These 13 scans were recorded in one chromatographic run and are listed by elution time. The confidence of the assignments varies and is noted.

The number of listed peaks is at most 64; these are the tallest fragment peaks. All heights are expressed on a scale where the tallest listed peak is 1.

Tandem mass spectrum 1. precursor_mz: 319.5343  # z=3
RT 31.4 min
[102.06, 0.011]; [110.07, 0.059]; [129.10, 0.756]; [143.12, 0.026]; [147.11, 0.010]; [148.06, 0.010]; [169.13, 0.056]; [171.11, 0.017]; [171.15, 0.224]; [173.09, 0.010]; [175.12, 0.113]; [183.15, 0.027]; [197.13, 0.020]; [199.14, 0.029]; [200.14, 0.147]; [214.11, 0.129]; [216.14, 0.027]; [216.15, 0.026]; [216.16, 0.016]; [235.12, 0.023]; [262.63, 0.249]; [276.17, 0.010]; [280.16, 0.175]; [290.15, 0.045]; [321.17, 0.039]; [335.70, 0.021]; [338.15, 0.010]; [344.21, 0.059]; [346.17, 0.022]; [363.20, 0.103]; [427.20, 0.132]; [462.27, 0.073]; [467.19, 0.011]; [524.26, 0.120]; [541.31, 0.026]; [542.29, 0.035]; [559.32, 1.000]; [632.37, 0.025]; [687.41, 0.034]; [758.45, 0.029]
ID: VVAKPVSTR
Confidence in the match: 99%
Molecular formula: C42H77N13O12; Bonds covered: 7 of 8; Precursor neutral mass: 955.581 Da
Fragment assignments: 559.32 = y5+, 171.15 = a2+, 280.16 = y5++, 200.14 = int AK, 175.12 = y1+, 363.20 = y3+, 462.27 = y4+, 344.21 = y6++, 169.13 = int PV-CO, 542.29 = y5-NH3+, 687.41 = y6+, 758.45 = y7+, 199.14 = b2+, 143.12 = int VA-CO, 541.31 = y5-H2O+, 346.17 = y3-NH3+, 335.70 = y6-NH3++, 197.13 = int PV, 171.11 = int VA, 276.17 = y2+

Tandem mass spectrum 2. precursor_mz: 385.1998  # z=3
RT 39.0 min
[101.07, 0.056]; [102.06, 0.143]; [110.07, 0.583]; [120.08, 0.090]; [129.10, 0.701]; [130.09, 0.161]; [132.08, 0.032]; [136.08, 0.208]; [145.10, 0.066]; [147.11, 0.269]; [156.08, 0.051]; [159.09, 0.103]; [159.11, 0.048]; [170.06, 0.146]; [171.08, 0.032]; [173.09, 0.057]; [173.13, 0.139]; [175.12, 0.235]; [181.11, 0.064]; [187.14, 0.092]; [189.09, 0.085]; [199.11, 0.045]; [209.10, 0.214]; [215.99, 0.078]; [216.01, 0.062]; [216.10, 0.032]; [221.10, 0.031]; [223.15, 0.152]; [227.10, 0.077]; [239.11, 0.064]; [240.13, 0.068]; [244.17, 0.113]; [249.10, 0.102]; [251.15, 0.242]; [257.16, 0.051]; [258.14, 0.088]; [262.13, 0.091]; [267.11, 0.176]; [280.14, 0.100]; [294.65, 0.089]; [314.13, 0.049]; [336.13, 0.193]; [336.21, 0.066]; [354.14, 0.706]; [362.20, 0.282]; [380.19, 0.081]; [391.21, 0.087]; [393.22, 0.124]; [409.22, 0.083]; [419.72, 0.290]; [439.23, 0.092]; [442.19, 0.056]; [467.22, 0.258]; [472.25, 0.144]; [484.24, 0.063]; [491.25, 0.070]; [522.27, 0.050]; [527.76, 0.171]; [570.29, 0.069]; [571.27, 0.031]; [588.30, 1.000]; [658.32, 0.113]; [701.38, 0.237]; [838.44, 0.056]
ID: VSEHLPESQK
Confidence in the match: 99%
Molecular formula: C49H80N14O18; Bonds covered: 8 of 9; Precursor neutral mass: 1152.578 Da
Fragment assignments: 588.30 = y5+, 354.14 = int SEH, 129.10 = y1-H2O+, 110.07 = Imm-H, 419.72 = y7++, 362.20 = y3+, 147.11 = y1+, 467.22 = int SEHL, 701.38 = y6+, 336.13 = int SEH-H2O, 527.76 = y9++, 130.09 = y1-NH3+, 102.06 = Imm-E, 294.65 = y5++, 258.14 = y2-NH3+, 380.19 = int EHL, 491.25 = y4+, 570.29 = y5-H2O+, 484.24 = y8++, 173.09 = y3-NH3++, 101.07 = Imm-Q, 838.44 = y7+, 442.19 = int PESQ, 257.16 = y2-H2O+, 314.13 = int PES, 159.11 = a2+, 571.27 = y5-NH3+

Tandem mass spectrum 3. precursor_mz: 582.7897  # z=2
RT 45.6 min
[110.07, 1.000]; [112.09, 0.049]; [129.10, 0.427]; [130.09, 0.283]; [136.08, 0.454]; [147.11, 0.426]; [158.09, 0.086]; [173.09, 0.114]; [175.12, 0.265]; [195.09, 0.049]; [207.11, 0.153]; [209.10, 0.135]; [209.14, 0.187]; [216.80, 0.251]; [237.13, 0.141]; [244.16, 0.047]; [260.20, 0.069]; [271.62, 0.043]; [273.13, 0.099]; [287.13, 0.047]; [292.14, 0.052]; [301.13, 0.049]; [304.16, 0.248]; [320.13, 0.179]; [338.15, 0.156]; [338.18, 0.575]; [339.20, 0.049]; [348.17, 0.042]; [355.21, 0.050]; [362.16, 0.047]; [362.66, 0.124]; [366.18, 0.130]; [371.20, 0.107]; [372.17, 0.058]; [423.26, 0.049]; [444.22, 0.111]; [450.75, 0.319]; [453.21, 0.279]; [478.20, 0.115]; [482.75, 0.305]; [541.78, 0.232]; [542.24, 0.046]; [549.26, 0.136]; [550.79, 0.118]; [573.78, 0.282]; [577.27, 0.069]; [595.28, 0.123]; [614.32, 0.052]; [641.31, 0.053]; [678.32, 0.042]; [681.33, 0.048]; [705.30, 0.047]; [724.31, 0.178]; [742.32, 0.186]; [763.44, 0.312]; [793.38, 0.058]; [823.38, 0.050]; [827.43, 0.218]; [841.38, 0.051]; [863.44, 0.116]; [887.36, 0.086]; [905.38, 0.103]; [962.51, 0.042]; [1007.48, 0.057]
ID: EAHGTVM(+15.99)YIK
Confidence in the match: 99%
Molecular formula: C51H81N13O16S; Bonds covered: 6 of 9; Precursor neutral mass: 1163.565 Da
Fragment assignments: 110.07 = Imm-H, 136.08 = Imm-Y, 129.10 = y1-H2O+, 147.11 = y1+, 450.75 = y8-CH4SO++, 763.44 = y7-CH4SO+, 482.75 = y8++, 130.09 = y1-NH3+, 573.78 = p-H2O++, 827.43 = y7+, 742.32 = b7+, 320.13 = b3-H2O+, 724.31 = b7-H2O+, 338.15 = b3+, 209.10 = int AH, 362.66 = b7-H2O++, 595.28 = b6+, 550.79 = p-CH4SO++, 478.20 = b5-H2O+, 173.09 = a2+, 905.38 = b8+, 260.20 = y2+, 577.27 = b6-H2O+, 841.38 = b8-CH4SO+, 423.26 = y3+, 195.09 = int HG, 678.32 = b7-CH4SO+

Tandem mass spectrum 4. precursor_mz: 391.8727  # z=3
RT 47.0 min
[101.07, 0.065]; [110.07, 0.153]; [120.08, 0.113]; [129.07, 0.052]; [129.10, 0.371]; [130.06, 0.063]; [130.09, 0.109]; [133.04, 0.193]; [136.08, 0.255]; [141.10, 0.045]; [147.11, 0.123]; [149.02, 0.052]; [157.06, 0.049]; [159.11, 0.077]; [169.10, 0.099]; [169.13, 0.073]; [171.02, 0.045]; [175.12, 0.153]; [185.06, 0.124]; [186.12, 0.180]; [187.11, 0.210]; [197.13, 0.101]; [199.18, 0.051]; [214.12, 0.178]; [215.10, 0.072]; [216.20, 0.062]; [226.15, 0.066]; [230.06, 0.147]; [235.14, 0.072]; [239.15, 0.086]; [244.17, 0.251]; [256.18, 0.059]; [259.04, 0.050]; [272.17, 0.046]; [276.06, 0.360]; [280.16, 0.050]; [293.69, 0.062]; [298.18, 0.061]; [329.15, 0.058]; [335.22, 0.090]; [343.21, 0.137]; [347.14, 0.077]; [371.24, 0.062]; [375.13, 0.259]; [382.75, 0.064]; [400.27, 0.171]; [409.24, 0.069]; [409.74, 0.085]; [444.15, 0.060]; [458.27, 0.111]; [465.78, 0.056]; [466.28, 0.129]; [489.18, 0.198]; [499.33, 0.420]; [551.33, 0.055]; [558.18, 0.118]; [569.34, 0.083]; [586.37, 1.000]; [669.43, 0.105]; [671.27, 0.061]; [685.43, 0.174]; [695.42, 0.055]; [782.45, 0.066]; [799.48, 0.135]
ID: C(+57.02)DVNVSVRPK
Confidence in the match: 99%
Molecular formula: C48H84N16O16S; Bonds covered: 8 of 9; Precursor neutral mass: 1172.596 Da
Fragment assignments: 586.37 = y5+, 499.33 = y4+, 129.10 = y1-H2O+, 276.06 = b2+, 375.13 = b3+, 244.17 = y2+, 187.11 = int VS, 489.18 = b4+, 133.04 = a1+, 186.12 = int VN-CO, 214.12 = int VN, 685.43 = y6+, 400.27 = y3+, 343.21 = int SVR, 799.48 = y7+, 147.11 = y1+, 130.09 = y1-NH3+, 169.10 = int VS-H2O, 569.34 = y5-NH3+, 347.14 = a3+, 159.11 = int VS-CO, 215.10 = int DV, 226.15 = y2-H2O+, 782.45 = y7-NH3+, 293.69 = y5++, 256.18 = int VR, 329.15 = int DVN

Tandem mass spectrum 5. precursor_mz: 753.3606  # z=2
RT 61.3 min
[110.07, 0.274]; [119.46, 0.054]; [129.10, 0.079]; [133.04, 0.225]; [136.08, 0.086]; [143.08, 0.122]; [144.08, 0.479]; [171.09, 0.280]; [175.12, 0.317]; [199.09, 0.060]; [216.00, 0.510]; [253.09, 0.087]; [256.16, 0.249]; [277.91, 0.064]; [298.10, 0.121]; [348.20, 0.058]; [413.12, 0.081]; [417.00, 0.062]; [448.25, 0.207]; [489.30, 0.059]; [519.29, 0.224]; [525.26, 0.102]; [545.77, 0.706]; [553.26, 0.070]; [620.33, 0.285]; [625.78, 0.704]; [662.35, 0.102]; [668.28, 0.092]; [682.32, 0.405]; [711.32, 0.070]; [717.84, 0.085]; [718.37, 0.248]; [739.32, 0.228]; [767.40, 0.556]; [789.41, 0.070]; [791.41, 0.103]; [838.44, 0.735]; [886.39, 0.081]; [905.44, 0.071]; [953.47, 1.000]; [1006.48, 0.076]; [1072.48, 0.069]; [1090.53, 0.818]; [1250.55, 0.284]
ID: AALC(+57.02)HDAFTATATR
Confidence in the match: 99%
Molecular formula: C63H100N20O21S; Bonds covered: 11 of 13; Precursor neutral mass: 1504.707 Da
Fragment assignments: 953.47 = y9+, 1090.53 = y10+, 838.44 = y8+, 545.77 = y10++, 625.78 = y11++, 767.40 = y7+, 682.32 = y12++, 175.12 = y1+, 620.33 = y6+, 1250.55 = y11+, 110.07 = Imm-H, 256.16 = b3+, 739.32 = b7+, 133.04 = Imm-C(cam), 519.29 = y5+, 448.25 = y4+, 143.08 = b2+, 298.10 = int C(+57.02)H, 525.26 = a5+, 668.28 = b6+, 253.09 = int HD, 717.84 = y13++, 413.12 = int C(+57.02)HD, 886.39 = b8+, 711.32 = a7+, 553.26 = b5+

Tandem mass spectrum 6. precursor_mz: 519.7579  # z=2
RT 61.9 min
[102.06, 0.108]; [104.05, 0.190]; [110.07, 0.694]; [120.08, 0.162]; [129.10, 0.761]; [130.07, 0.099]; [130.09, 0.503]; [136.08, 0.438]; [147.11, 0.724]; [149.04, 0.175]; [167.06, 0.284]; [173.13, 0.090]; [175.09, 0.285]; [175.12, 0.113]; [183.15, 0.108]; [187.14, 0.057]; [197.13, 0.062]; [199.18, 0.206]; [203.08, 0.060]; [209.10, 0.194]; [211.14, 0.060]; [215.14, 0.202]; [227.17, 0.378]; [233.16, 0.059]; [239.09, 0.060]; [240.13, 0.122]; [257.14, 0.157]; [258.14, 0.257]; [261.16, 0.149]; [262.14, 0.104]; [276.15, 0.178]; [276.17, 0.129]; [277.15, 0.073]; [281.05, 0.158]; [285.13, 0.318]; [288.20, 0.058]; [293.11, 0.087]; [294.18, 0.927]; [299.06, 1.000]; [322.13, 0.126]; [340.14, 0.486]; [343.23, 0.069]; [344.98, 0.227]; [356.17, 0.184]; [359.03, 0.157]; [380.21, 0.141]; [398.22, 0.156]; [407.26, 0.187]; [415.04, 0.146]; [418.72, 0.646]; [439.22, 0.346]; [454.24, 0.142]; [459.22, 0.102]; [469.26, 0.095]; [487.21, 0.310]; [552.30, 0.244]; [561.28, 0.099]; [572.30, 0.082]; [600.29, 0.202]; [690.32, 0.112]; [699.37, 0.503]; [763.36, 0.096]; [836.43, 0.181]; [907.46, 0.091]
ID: MAHFIYEK
Confidence in the match: 99%
Molecular formula: C49H71N11O12S; Bonds covered: 7 of 7; Precursor neutral mass: 1037.501 Da
Fragment assignments: 129.10 = y1-H2O+, 147.11 = y1+, 110.07 = Imm-H, 418.72 = y6++, 130.09 = y1-NH3+, 699.37 = y5+, 340.14 = b3+, 136.08 = Imm-Y, 439.22 = y3+, 285.13 = int HF, 487.21 = b4+, 175.09 = a2+, 258.14 = y2-H2O+, 552.30 = y4+, 600.29 = b5+, 209.10 = int AH, 104.05 = Imm-M, 356.17 = int AHF, 836.43 = y6+, 276.15 = y2+, 120.08 = Imm-F, 257.14 = int HF-CO, 398.22 = int HFI, 261.16 = int FI, 454.24 = y7++, 322.13 = b3-H2O+, 102.06 = Imm-E, 459.22 = a4+, 561.28 = int HFIY, 763.36 = b6+, 469.26 = int AHFI, 907.46 = y7+, 293.11 = int YE, 572.30 = a5+, 277.15 = int IY, 203.08 = b2+, 233.16 = int FI-CO

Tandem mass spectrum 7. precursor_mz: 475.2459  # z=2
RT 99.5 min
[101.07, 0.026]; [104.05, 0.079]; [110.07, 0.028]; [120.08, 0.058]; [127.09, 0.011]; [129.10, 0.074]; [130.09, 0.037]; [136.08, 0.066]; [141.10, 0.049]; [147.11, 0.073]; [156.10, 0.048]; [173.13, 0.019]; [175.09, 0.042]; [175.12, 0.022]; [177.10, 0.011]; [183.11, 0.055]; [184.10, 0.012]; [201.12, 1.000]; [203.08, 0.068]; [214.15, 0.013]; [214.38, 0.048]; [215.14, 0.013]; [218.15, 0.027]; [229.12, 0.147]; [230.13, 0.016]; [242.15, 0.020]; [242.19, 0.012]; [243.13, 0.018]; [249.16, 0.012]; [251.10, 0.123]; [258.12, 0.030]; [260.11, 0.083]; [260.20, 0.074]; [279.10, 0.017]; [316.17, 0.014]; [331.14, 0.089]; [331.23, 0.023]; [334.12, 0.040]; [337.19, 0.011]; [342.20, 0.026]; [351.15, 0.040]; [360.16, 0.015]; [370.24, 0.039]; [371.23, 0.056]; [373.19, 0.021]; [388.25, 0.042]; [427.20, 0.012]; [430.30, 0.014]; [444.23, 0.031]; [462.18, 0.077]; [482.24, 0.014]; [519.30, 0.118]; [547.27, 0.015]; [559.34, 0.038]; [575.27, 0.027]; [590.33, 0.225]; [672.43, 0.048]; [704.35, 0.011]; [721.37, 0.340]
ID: DIMAMQLK
Confidence in the match: 99%
Molecular formula: C40H72N10O12S2; Bonds covered: 6 of 7; Precursor neutral mass: 948.477 Da
Fragment assignments: 201.12 = a2+, 721.37 = y6+, 590.33 = y5+, 229.12 = b2+, 519.30 = y4+, 331.14 = int AMQ, 260.11 = int MQ, 104.05 = Imm-M, 462.18 = int MAMQ, 260.20 = y2+, 129.10 = y1-H2O+, 147.11 = y1+, 203.08 = int MA, 371.23 = y3-NH3+, 388.25 = y3+, 175.09 = int MA-CO, 334.12 = int MAM, 370.24 = y3-H2O+, 130.09 = y1-NH3+, 444.23 = int AMQL, 101.07 = Imm-Q, 373.19 = int MQL, 242.15 = int QL, 360.16 = b3+, 316.17 = int IMA, 214.15 = int QL-CO, 242.19 = y2-H2O+, 704.35 = y6-NH3+

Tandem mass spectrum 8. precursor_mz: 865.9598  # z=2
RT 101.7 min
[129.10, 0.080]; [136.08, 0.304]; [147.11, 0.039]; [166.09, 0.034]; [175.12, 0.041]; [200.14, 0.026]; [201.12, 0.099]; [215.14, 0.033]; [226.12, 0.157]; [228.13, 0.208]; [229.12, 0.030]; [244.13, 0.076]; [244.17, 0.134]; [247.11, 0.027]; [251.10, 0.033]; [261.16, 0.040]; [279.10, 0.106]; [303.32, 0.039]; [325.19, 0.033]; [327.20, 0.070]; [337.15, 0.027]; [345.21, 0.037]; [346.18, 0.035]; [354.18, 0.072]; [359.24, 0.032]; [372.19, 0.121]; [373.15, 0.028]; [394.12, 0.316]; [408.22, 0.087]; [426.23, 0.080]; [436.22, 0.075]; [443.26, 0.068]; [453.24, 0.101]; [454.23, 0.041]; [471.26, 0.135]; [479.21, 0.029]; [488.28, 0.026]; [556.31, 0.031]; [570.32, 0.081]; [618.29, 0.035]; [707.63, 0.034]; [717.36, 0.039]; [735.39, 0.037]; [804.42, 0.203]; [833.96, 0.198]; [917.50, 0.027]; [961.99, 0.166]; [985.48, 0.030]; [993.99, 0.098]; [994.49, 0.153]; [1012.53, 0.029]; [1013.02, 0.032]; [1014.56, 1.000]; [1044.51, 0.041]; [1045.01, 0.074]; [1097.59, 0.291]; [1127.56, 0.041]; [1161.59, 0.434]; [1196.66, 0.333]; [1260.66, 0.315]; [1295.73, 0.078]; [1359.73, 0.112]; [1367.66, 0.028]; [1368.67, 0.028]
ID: GSVQVVM(+15.99)PISQTEALR
Confidence in the match: 99%
Molecular formula: C73H127N21O25S; Bonds covered: 10 of 15; Precursor neutral mass: 1729.905 Da
Fragment assignments: 1014.56 = y9+, 1161.59 = y10+, 1196.66 = y11-CH4SO+, 1260.66 = y11+, 1097.59 = y10-CH4SO+, 228.13 = int VQ, 804.42 = y7+, 833.96 = p-CH4SO++, 226.12 = b3-H2O+, 471.26 = b5+, 372.19 = b4+, 1359.73 = y12+, 453.24 = b5-H2O+, 201.12 = int IS, 570.32 = b6+, 426.23 = int PISQ, 1295.73 = y12-CH4SO+, 244.13 = b3+, 354.18 = b4-H2O+, 327.20 = int VQV, 443.26 = a5+, 454.23 = b5-NH3+, 175.12 = y1+, 717.36 = b7+, 735.39 = y13-H2O++, 346.18 = int VVM(+15.99), 359.24 = y3+, 247.11 = int VM(+15.99), 917.50 = y8+, 200.14 = int VQ-CO, 488.28 = y4+

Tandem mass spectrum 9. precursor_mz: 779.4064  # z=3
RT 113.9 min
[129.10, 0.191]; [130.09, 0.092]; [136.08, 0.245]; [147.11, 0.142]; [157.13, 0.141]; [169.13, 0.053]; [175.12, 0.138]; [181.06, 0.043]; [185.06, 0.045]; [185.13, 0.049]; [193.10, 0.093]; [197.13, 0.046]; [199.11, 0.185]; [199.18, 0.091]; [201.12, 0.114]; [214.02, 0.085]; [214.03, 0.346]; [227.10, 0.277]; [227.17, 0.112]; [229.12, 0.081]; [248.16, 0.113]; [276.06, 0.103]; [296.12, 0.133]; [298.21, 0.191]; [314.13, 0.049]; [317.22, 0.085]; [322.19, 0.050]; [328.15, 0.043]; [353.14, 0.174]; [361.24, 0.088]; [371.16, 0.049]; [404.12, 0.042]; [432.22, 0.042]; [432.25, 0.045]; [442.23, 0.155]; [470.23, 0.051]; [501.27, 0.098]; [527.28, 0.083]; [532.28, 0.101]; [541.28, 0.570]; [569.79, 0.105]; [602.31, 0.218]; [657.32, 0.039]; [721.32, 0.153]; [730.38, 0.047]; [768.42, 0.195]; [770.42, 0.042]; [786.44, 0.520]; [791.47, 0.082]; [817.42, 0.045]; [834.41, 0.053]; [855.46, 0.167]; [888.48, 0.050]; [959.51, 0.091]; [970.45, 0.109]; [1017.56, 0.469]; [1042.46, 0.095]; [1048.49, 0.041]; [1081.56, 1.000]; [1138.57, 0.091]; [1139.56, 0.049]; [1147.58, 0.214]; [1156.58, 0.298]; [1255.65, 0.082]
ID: ALTKGESVPESGVPETM(+15.99)FVLTK
Confidence in the match: 45%
Close rivals: AITKGESVPESGVPETM(+15.99)FVLTK 45%
The sequence fits with Ile and with Leu.
Precursor neutral mass: 2335.197 Da
Fragment assignments under the best match: 1081.56 = y9+, 541.28 = y9++, 786.44 = b8+, 1017.56 = y9-CH4SO+, 1156.58 = b12+, 227.10 = int PE, 768.42 = b8-H2O+, 129.10 = y1-H2O+, 199.11 = int PE-CO, 855.46 = y7+, 721.32 = int PETM(+15.99)FV, 147.11 = y1+, 157.13 = a2+, 296.12 = int PES-H2O, 248.16 = y2+, 569.79 = b12-H2O++, 532.28 = y9-H2O++, 130.09 = y1-NH3+, 1138.57 = b12-H2O+, 361.24 = y3+, 1255.65 = b13+, 791.47 = y7-CH4SO+, 169.13 = int VP-CO, 470.23 = int PESGV, 314.13 = int PES, 371.16 = int PESG, 1139.56 = b12-NH3+, 185.13 = b2+, 197.13 = int VP, 328.15 = int PET

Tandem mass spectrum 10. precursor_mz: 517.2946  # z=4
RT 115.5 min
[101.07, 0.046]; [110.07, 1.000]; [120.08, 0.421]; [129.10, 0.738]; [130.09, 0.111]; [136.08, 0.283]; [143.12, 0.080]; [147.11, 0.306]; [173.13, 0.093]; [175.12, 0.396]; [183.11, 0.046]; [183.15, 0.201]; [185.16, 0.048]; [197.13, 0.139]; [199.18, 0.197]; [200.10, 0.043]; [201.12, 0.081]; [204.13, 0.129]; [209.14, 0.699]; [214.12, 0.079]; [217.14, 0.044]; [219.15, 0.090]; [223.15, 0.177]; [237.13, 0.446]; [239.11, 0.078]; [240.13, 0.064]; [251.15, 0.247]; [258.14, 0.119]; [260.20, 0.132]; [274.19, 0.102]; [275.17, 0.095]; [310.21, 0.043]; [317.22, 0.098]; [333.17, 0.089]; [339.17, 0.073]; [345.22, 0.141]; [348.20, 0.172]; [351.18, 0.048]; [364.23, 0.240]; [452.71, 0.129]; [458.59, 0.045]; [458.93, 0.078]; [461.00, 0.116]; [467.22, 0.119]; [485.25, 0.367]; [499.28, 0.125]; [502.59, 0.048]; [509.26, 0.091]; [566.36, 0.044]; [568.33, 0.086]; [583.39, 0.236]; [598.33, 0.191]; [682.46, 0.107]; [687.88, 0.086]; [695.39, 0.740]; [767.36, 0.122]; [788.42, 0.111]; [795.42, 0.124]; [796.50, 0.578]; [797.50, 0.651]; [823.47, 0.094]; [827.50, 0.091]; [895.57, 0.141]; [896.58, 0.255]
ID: LLHITDTHAQLKPIYFR
Confidence in the match: 99%
Molecular formula: C97H152N26O24; Bonds covered: 9 of 16; Precursor neutral mass: 2065.149 Da
Fragment assignments: 110.07 = Imm-H, 695.39 = y5+, 120.08 = Imm-F, 175.12 = y1+, 485.25 = y3+, 136.08 = Imm-Y, 364.23 = b3+, 199.18 = a2+, 598.33 = y4+, 348.20 = y5++, 795.42 = y13++, 467.22 = int HITD, 823.47 = y6+, 568.33 = y9++, 101.07 = Imm-Q, 458.59 = y11+++

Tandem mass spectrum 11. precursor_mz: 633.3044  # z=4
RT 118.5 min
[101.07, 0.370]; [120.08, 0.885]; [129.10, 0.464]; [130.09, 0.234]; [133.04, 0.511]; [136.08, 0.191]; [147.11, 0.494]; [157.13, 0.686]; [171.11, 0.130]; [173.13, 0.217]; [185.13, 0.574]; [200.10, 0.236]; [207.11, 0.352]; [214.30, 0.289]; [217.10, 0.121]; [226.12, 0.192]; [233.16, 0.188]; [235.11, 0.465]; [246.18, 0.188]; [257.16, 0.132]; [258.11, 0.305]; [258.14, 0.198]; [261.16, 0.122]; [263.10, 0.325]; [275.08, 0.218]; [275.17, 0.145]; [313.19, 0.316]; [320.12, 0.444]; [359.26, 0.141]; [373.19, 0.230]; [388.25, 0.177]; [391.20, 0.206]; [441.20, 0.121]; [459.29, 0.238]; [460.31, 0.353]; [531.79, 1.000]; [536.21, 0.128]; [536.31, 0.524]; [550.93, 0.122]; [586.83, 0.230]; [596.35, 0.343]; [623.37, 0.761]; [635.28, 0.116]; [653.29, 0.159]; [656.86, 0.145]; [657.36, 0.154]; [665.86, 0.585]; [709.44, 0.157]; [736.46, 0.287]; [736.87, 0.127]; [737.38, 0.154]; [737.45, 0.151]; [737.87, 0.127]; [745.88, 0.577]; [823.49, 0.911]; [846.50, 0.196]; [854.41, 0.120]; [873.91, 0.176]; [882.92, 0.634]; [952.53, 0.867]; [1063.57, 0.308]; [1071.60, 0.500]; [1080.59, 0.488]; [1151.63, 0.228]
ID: FDGVSFLGGC(+57.02)C(+57.02)GTTPQHIHALQK
Confidence in the match: 99%
Molecular formula: C110H168N32O33S2; Bonds covered: 17 of 22; Precursor neutral mass: 2529.188 Da
Fragment assignments: 120.08 = Imm-F, 157.13 = int AL-CO, 882.92 = y16++, 665.86 = y12++, 745.88 = y13++, 185.13 = int AL, 536.31 = y9++, 133.04 = Imm-C(cam), 1071.60 = y9+, 147.11 = y1+, 235.11 = a2+, 129.10 = y1-H2O+, 320.12 = b3+, 101.07 = Imm-Q, 596.35 = y5+, 263.10 = b2+, 313.19 = int ALQ, 459.29 = y4+, 130.09 = y1-NH3+, 586.83 = y10++, 275.08 = int GGC(+57.02), 391.20 = int GVSF, 258.14 = y2-NH3+, 846.50 = y7+, 226.12 = int PQ, 233.16 = int FL-CO, 388.25 = y3+, 873.91 = y16-H2O++, 653.29 = b6+, 709.44 = y6+, 657.36 = y12-H2O++ isotope, 737.38 = y13-H2O++ isotope, 275.17 = y2+, 656.86 = y12-H2O++, 257.16 = y2-H2O+, 171.11 = int LG, 736.87 = y13-H2O++, 550.93 = y14+++, 261.16 = int FL, 854.41 = y15++, 635.28 = b6-H2O+

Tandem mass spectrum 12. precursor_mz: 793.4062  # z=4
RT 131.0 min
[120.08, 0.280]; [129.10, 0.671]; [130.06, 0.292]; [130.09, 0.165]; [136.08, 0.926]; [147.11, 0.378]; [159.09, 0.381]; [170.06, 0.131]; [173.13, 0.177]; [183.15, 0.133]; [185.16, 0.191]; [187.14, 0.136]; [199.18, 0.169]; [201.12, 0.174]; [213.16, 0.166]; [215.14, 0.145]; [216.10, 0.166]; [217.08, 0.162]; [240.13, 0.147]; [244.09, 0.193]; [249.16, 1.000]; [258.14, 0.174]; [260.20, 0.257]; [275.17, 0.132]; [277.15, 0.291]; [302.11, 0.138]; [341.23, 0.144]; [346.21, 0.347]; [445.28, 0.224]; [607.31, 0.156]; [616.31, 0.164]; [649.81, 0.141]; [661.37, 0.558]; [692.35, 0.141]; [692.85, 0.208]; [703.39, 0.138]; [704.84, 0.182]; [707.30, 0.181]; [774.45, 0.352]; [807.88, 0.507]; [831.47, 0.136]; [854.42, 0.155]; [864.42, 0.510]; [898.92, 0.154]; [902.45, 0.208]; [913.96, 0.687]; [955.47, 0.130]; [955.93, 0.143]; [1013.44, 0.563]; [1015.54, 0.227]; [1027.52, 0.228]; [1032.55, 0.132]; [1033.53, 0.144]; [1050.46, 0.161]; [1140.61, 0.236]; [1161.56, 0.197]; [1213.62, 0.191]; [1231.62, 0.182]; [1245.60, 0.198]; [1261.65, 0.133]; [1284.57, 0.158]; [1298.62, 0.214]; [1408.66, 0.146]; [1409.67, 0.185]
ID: YIDDKPVAIDTIVVSTQHDEEVSQEVLK
Confidence in the match: 90%
Molecular formula: C139H224N34O50; Bonds covered: 9 of 27; Precursor neutral mass: 3169.596 Da
Fragment assignments: 249.16 = a2+, 136.08 = Imm-Y, 913.96 = y16++, 129.10 = y1-H2O+, 864.42 = y15++, 147.11 = y1+, 277.15 = b2+, 260.20 = y2+, 1015.54 = b9+, 902.45 = b8+, 1213.62 = b11-H2O+, 1231.62 = b11+, 130.09 = y1-NH3+, 616.31 = b11++, 607.31 = b11-H2O++, 703.39 = y6+

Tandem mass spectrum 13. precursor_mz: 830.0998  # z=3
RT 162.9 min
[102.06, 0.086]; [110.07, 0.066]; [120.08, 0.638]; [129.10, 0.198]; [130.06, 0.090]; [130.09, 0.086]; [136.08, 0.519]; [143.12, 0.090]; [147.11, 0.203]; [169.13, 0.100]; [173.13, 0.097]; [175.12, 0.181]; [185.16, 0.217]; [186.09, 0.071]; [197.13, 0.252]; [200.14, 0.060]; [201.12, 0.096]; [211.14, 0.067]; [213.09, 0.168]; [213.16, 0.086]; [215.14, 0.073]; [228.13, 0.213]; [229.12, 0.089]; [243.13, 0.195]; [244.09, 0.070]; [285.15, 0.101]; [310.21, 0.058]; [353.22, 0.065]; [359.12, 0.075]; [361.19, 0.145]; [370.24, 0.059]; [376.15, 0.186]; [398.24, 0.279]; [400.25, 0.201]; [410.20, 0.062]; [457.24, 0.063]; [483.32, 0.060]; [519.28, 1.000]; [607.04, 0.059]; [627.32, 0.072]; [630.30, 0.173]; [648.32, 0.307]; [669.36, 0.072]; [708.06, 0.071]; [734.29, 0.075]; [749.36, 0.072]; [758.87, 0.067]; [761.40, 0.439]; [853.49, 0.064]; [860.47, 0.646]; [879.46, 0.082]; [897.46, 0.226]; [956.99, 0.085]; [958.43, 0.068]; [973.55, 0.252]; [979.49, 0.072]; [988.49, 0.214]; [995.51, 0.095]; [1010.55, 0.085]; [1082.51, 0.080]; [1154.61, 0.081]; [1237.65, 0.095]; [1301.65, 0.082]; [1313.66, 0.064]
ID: QNAIELLDLFDNEIVLEPSSTK
Confidence in the match: 90%
Molecular formula: C110H178N26O39; Bonds covered: 9 of 21; Precursor neutral mass: 2487.278 Da
Fragment assignments: 519.28 = y5+, 860.47 = y8+, 120.08 = Imm-F, 761.40 = y7+, 648.32 = y6+, 973.55 = y9+, 897.46 = b8+, 185.16 = int IV-CO, 147.11 = y1+, 129.10 = y1-H2O+, 243.13 = int IE, 630.30 = y6-H2O+, 201.12 = int LD-CO, 229.12 = int LD, 102.06 = Imm-E, 213.16 = int IV, 130.09 = y1-NH3+, 1010.55 = b9+, 879.46 = b8-H2O+, 359.12 = int DNE, 215.14 = int IE-CO, 669.36 = b6+, 186.09 = int NA, 244.09 = int NE, 1313.66 = y12-H2O+, 410.20 = b4-NH3+

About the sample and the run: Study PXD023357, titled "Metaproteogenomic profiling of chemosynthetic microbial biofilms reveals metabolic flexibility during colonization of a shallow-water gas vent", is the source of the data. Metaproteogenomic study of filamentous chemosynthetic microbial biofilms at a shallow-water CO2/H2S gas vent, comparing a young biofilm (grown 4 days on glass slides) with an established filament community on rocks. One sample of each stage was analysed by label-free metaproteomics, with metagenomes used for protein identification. Sample conditions: organism: microbial mat metagenome (Epsilon- and Gammaproteobacteria); material: filamentous microbial biofilm; setting: shallow-water marine gas vent, about 3 m depth; extract: total protein, Laemmli buffer and urea, in-gel trypsin digest; method: label-free nanoLC-MS/MS, C18, Q Exactive HF, data-dependent acquisition. The protease here was trypsin.